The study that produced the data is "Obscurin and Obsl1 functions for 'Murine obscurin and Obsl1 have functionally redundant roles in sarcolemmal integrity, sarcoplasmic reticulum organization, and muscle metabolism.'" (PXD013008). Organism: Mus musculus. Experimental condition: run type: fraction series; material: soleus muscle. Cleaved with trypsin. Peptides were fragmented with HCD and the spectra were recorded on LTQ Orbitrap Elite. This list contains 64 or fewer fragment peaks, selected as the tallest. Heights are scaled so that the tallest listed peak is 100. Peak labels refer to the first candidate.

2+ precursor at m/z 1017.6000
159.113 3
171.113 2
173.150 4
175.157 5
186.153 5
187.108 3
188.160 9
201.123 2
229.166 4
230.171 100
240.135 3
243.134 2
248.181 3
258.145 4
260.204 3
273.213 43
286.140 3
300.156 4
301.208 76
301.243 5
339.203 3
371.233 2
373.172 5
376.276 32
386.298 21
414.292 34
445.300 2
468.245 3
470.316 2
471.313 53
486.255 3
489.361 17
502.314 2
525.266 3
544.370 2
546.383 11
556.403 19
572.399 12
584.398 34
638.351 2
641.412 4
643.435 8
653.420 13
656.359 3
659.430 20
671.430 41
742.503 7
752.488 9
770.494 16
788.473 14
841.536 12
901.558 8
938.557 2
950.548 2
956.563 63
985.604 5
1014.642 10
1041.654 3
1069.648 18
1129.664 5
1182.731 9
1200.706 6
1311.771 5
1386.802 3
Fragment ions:
y1	376.276
y2	489.361
b1	301.208
b2	414.292
b3	471.313
b4	584.398
b5	671.430
b6	770.494
b7	841.536
b8	956.563
b9	1069.648
b10	1182.731
b11	1311.771
y3-CH4SO	572.399
y4-CH4SO	659.430
y5-CH4SO	788.473
y6-CH4SO	901.558
y7-CH4SO	1014.642
y8-CH4SO	1129.664
y9-CH4SO	1200.706
y11-CH4SO	1386.802
b5-H2O	653.420
b6-H2O	752.488
b8-H2O	938.557
a1	273.213
a2	386.298
a4	556.403
a5	643.435
a6	742.503
a9	1041.654
precursor-CH4SO^2	985.604
internal SV-CO	159.113
internal IG	171.113
internal SV	187.108
internal LS	201.123
internal GLS-H2O	240.135
internal IE	243.134
internal GLS	258.145
internal VAD	286.140
internal ADL	300.156
internal SVAD	373.172
cleaved tag	230.171
Peptide call: (tmt)-AIGLSVADLIESM(ox)LK(tmt) (prob. 0.99)
Modified residues: a TMT 6/10/11-plex tag on the N-terminus, oxidation on M13 and a TMT 6/10/11-plex tag on K15
Calculated mass: 2033.1848 Da
Explained intensity: 90%
Cleavages seen: 13 of 14
Protein: L-lactate dehydrogenase B chain (Ldhb, P16125)
Residues: 252-266
Specificity: one end was not made by the enzyme
Residues the ladder does not order: S12-M13